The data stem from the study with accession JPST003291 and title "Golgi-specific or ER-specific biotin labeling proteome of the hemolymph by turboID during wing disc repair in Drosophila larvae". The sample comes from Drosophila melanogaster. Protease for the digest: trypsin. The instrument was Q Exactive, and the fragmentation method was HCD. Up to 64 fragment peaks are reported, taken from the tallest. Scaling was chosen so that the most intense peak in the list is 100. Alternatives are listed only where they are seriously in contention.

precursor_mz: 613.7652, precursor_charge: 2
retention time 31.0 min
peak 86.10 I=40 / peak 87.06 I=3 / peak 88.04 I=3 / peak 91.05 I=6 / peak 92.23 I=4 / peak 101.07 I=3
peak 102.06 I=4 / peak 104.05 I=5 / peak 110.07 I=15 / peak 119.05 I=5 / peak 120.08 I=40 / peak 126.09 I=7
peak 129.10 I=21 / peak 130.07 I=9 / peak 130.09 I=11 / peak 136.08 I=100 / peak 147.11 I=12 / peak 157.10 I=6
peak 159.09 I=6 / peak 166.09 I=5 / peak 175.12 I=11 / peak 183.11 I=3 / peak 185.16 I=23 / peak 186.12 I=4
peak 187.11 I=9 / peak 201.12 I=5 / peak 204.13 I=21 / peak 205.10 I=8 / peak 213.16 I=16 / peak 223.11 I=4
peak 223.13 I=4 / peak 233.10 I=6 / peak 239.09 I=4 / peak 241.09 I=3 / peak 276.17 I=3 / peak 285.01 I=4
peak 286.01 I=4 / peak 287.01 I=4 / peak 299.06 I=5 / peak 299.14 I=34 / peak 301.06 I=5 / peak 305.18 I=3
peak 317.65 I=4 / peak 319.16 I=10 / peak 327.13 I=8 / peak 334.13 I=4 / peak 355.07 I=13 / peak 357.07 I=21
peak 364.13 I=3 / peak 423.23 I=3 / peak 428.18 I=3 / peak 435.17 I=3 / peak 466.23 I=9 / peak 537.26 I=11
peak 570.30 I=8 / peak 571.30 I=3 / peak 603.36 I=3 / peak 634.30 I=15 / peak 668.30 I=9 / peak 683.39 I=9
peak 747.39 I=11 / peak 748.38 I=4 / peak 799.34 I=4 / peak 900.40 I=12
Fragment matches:
  147.11 y1 +K
  204.13 y2 +G
  319.16 y3 +D
  466.23 y4 +F
  537.26 y5 +A
  668.30 y6 +M
  799.34 y7 +M
  900.40 y8 +T
  327.13 b2 +YY
  428.18 b3 +T
  129.10 y1-H2O
  130.09 y1-NH3
  186.12 y2-H2O
  187.11 y2-NH3
  299.14 a2
  205.10 internal TM-CO
  233.10 internal TM
  334.13 internal MMA
  364.13 internal TMM
  435.17 internal TMMA
  88.04 D immonium
  104.05 M immonium
  120.08 F immonium
  136.08 Y immonium
Peptide matches:
- YYTMMAFDGK (prob. 99%)
Modified residues: none; Molecular formula: C56H79N11O16S2; Calculated mass: 1225.5148 Da; Observed mass: 1225.516 Da; Termini: one end was not made by the enzyme; Residues the ladder does not order: none